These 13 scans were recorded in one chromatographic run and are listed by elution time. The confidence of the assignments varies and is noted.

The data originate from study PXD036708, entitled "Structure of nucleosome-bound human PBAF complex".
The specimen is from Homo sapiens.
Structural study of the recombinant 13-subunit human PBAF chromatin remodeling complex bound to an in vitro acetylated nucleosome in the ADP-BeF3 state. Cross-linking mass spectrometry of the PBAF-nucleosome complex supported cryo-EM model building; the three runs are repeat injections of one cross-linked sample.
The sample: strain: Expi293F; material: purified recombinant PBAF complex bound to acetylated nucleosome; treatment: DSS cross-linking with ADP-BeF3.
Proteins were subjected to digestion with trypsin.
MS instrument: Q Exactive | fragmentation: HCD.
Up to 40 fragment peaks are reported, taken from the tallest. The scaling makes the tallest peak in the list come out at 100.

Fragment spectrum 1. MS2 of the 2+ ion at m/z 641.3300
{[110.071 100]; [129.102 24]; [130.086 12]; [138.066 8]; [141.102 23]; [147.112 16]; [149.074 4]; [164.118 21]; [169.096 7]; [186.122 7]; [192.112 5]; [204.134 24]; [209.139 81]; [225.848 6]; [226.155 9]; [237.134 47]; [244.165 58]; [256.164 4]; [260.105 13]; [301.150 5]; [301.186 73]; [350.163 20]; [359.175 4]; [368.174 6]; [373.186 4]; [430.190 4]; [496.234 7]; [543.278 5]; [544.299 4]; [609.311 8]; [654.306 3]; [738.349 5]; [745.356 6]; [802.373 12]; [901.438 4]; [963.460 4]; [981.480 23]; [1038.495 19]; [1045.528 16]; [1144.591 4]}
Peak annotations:
y1: 147.11
y2: 244.17
y4: 544.30
y8: 1045.53
y9: 1144.59
b2: 237.13
b3: 368.17
b4: 496.23
b5: 609.31
b6: 738.35
b8: 1038.50
y1-H2O: 129.10
y1-NH3: 130.09
y2-H2O: 226.16
b3-H2O: 350.16
a2: 209.14
int MQ: 260.11
int K(cam)D: 301.15
int VMQ: 359.18
int MQL: 373.19
int EK(cam)D: 430.19
imm. H: 110.07
First choice: HVMQLEK(cam)DPK
Conf.: toss-up, 60%
Competing matches: HVMQLEKD(cam)PK [long shot, 15%]

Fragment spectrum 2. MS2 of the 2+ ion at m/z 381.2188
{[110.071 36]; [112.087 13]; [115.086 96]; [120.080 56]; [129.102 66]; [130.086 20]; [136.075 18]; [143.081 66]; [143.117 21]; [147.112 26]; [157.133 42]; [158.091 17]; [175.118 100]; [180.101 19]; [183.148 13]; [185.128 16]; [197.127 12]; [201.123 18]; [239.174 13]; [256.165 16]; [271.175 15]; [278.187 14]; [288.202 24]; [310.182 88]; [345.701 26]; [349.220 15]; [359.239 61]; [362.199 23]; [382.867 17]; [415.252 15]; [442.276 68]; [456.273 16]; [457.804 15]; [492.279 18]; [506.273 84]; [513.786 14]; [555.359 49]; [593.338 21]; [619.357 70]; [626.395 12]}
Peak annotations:
y1: 175.12
y2: 288.20
y3: 359.24
y4: 506.27
y5: 619.36
y5 2+: 310.18
y6 2+: 345.70
b2: 143.08
b3: 256.17
y1-NH3: 158.09
y2-NH3: 271.18
y4-CH4SO: 442.28
y5-CH4SO: 555.36
y6-CH4SO: 626.40
a2: 115.09
prec-CH4SO 2+: 349.22
int AL-CO: 157.13
int AL: 185.13
imm. R-NH3: 112.09
First choice: AALM(ox)ALR
Conf.: near certain, 99%

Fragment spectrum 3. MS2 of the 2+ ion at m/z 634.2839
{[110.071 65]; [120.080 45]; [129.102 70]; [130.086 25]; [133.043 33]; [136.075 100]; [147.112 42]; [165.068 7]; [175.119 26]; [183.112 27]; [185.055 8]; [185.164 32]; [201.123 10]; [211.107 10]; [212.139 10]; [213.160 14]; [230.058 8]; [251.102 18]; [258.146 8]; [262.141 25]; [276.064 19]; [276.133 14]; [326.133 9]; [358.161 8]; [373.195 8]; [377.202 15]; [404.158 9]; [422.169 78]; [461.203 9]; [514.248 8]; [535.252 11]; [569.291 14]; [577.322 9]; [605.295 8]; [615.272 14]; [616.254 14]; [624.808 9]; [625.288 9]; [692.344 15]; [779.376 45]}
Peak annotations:
y1: 147.11
y3: 377.20
y5: 577.32
y6: 692.34
y7: 779.38
b2: 211.11
b3: 326.13
y1-H2O: 129.10
y1-NH3: 130.09
y2-H2O: 258.15
a2: 183.11
imm. Y: 136.08
First choice: (pyro)-EVDYSDSLTEK
Conf.: likely, 70%

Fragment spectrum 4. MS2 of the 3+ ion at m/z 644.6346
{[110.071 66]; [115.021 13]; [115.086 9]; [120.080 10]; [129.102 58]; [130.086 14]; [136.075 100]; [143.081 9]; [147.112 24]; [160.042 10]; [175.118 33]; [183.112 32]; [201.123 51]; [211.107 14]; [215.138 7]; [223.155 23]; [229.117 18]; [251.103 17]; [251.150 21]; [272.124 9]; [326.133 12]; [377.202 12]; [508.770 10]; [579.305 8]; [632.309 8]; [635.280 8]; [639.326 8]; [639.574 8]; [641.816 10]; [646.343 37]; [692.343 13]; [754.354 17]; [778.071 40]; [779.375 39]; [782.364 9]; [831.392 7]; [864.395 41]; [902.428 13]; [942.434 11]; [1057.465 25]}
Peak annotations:
b2: 251.15
b11 2+: 632.31
b13 2+: 754.35
b15 2+: 864.40
a2: 223.16
imm. H: 110.07
imm. Y: 136.08
First choice: HIIENAKQDVDDEYGVS
Conf.: toss-up, 55%

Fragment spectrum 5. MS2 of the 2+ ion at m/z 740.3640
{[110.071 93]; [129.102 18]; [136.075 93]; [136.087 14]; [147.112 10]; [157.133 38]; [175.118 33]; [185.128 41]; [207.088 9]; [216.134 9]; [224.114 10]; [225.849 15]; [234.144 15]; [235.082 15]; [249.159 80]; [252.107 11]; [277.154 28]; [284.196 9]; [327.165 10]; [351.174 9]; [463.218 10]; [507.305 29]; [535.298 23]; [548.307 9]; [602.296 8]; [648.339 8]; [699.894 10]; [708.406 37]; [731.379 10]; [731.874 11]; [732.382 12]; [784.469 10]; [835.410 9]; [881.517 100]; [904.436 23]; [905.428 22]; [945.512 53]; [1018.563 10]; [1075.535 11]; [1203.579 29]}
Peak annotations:
y1: 147.11
y2: 234.14
y5: 548.31
y8: 835.41
y9: 904.44
y12: 1203.58
y12 2+: 602.30
b2: 277.15
b4: 463.22
y1-H2O: 129.10
y2-H2O: 216.13
a2: 249.16
imm. Y: 136.08
First choice: YIEGLS(-h2o)AESNSISK
Conf.: likely, 80%
Competing matches: YIEGLSAES(-h2o)NSISK [long shot, 5%]

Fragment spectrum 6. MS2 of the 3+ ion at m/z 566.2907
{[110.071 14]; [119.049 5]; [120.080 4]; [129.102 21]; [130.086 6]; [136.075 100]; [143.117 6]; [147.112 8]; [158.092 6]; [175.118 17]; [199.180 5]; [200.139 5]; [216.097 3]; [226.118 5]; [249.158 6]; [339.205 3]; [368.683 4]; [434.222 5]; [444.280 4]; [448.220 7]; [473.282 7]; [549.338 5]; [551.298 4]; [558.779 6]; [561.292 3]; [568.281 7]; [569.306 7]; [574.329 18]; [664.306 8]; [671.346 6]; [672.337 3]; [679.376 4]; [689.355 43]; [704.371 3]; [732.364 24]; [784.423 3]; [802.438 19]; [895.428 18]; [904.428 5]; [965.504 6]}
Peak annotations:
y1: 175.12
y4: 473.28
y5: 574.33
y6: 689.36
y7: 802.44
y8: 965.50
b6: 569.31
b7: 732.36
b8: 895.43
b8 2+: 448.22
y1-NH3: 158.09
y6-H2O: 671.35
y7-H2O: 784.42
b2-H2O 2+: 120.08
b5-NH3 2+: 226.12
a7: 704.37
int TN: 216.10
imm. Y: 136.08
First choice: KQGGPTYYIDTNALR
Conf.: near certain, 99%

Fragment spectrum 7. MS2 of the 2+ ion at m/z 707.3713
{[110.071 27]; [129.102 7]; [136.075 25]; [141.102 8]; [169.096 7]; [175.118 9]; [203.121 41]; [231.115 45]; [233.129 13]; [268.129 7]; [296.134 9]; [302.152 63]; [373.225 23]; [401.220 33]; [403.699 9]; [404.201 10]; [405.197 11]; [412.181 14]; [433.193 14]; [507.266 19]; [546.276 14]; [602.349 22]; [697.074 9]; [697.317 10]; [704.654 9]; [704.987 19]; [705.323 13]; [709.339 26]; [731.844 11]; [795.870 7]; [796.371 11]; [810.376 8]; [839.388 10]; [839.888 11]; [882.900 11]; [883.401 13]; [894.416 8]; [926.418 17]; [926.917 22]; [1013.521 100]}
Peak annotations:
y6: 602.35
y11: 1013.52
y11 2+: 507.27
b2: 231.12
b3: 302.15
b4: 401.22
y1-H2O: 129.10
a2: 203.12
a4: 373.23
int PA-CO: 141.10
int PA: 169.10
int PAGAD: 412.18
First choice: MVAVPAGADPSTVAK
Conf.: likely, 75%

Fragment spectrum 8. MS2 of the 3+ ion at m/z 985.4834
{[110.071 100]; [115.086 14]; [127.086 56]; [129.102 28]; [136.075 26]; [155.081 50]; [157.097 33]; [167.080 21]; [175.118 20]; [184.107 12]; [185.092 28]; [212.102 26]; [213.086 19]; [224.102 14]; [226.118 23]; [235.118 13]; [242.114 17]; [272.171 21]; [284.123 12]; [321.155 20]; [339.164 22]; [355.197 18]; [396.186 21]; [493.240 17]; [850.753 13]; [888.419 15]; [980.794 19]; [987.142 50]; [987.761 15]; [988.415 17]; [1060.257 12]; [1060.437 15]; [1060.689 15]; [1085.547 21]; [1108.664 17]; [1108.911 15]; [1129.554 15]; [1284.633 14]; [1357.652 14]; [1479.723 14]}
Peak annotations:
b2: 185.09
b3: 242.11
b4: 339.16
b5: 396.19
b6: 493.24
y1-H2O: 129.10
b2-H2O: 167.08
b3-H2O: 224.10
b4-H2O: 321.16
a2: 157.10
int GPG: 212.10
int PGA: 226.12
int EPG: 284.12
imm. H: 110.07
First choice: SPGPGPGPGAGAEPGATGGSSHFISSRTRSSK isolated at M+3
Conf.: toss-up, 60%

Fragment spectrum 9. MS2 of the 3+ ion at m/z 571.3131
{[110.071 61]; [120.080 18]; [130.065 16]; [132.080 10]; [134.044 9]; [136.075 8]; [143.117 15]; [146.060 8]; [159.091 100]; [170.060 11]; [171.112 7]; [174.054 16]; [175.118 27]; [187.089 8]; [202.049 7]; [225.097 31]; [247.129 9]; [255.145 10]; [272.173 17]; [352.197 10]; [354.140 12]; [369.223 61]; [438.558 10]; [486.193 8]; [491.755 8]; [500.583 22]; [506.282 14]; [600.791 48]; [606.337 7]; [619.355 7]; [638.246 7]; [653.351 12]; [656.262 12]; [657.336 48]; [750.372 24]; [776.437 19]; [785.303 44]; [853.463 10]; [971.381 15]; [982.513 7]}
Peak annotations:
y1: 134.04
y2: 247.13
b2: 171.11
b6: 606.34
b8: 776.44
b13 2+: 619.36
a2: 143.12
imm. H: 110.07
First choice: AVVAQHVAPPPGIVEID
Conf.: likely, 75%

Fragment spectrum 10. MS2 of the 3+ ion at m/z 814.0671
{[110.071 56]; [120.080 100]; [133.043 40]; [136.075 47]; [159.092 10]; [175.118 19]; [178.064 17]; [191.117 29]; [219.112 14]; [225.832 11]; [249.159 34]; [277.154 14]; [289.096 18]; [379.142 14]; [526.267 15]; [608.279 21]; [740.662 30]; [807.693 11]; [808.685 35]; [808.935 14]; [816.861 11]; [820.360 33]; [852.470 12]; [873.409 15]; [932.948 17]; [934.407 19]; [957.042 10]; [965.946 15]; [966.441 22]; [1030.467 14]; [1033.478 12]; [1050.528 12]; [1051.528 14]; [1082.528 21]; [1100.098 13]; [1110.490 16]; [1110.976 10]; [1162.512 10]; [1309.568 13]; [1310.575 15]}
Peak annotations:
y1: 175.12
y17 2+: 932.95
y20 2+: 1082.53
b2: 277.15
a2: 249.16
imm. Y: 136.08
imm. W: 159.09
First choice: YIEGLSAESN(deam)SISKWDQTLAAR
Conf.: long shot, 25%

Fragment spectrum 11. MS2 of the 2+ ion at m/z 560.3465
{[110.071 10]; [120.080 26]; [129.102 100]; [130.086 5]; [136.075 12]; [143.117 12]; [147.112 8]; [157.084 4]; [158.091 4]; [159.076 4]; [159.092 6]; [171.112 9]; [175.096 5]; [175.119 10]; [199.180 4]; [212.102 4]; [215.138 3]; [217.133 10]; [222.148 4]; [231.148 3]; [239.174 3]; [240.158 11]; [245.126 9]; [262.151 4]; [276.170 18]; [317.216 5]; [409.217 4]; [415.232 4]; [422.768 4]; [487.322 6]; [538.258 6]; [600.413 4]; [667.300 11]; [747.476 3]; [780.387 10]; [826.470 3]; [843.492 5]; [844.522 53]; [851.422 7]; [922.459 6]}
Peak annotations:
y1: 147.11
y3: 317.22
y5: 487.32
y6: 600.41
y7: 747.48
y8: 844.52
y8 2+: 422.77
b2: 276.17
y1-H2O: 129.10
y1-NH3: 130.09
int PFLG: 415.23
imm. F: 120.08
First choice: FKPFLGIGLK
Conf.: near certain, 99%

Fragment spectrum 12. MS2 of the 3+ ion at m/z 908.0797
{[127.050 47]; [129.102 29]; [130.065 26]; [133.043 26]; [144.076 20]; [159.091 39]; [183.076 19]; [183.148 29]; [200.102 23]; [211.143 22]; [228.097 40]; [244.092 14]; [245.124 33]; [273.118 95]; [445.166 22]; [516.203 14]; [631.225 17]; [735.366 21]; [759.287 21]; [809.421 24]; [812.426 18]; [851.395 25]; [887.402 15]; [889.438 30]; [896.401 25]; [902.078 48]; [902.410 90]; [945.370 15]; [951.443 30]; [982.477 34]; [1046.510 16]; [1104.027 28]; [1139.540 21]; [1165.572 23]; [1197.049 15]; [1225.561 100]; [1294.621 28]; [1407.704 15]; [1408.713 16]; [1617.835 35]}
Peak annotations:
y6: 735.37
y8: 951.44
y10: 1165.57
y11: 1294.62
y12: 1407.70
y14: 1617.84
y14 2+: 809.42
y15 2+: 889.44
y16 2+: 982.48
y17 2+: 1046.51
y18 2+: 1104.03
y19 2+: 1139.54
y20 2+: 1197.05
y21 2+: 1225.56
b2: 273.12
b4: 445.17
b5: 516.20
b6: 631.23
b7: 759.29
b8: 945.37
y1-H2O: 129.10
a1: 144.08
a2: 245.12
prec-H2O 3+: 902.08
prec-NH3 3+: 902.41
int PL-CO: 183.15
int PL: 211.14
int DQ: 244.09
imm. C(cam): 133.04
imm. W: 159.09
y12 iso1: 1408.71
First choice: (cam)-NTGDADQWC(cam)PLLETLTDAEMEKK
Conf.: likely, 70%

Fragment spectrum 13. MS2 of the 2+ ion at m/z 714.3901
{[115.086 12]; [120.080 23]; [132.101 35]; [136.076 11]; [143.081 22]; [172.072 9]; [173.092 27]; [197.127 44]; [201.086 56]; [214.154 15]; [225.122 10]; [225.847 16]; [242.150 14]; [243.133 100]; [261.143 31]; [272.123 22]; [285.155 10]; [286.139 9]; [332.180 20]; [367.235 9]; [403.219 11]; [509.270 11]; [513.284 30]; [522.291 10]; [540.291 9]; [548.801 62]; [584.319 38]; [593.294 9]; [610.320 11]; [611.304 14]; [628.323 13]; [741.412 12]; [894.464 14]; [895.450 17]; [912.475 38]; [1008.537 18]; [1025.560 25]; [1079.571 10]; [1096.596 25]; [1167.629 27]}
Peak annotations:
y1: 132.10
y2: 261.14
y3: 332.18
y4: 403.22
b2: 242.15
b6: 628.32
b7: 741.41
b9: 912.48
b10: 1025.56
b11: 1096.60
b12: 1167.63
y2-H2O: 243.13
b2-NH3: 225.12
b5-H2O: 509.27
b6-H2O: 610.32
b6-NH3: 611.30
b9-H2O: 894.46
b9-NH3: 895.45
b10-NH3: 1008.54
b11-NH3: 1079.57
a2: 214.15
int AA-CO: 115.09
int AA: 143.08
int GN: 172.07
int AE-CO: 173.09
int AE: 201.09
int AAE: 272.12
int LGN: 285.16
int GLD: 286.14
First choice: QLGLDTLGNIAAEL
Conf.: near certain, 99%